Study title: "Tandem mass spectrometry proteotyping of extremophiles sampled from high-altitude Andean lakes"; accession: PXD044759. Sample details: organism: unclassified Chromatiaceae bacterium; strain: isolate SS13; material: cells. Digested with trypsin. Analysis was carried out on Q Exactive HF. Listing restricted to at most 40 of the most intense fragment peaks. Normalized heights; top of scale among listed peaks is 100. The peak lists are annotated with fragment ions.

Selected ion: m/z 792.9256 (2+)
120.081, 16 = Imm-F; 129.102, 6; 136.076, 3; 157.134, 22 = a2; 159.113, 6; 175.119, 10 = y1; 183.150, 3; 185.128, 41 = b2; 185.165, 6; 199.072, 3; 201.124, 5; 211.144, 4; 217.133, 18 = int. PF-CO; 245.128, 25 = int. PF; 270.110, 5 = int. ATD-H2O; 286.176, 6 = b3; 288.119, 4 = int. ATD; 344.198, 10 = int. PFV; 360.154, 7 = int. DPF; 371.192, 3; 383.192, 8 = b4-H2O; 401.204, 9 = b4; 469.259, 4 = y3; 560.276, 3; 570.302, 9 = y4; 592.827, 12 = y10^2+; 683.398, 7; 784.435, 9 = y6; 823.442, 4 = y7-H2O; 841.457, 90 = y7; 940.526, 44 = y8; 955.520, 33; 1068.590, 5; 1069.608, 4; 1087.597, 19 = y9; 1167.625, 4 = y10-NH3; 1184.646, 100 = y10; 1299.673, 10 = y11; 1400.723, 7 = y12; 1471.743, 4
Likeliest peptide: IATDPFVGTLTFFR (confident)
Calculated monoisotopic mass: 1583.8348 Da
Precursor error: +1.2 ppm
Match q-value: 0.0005
Stretches of unproven order: I1-A2, T9-L10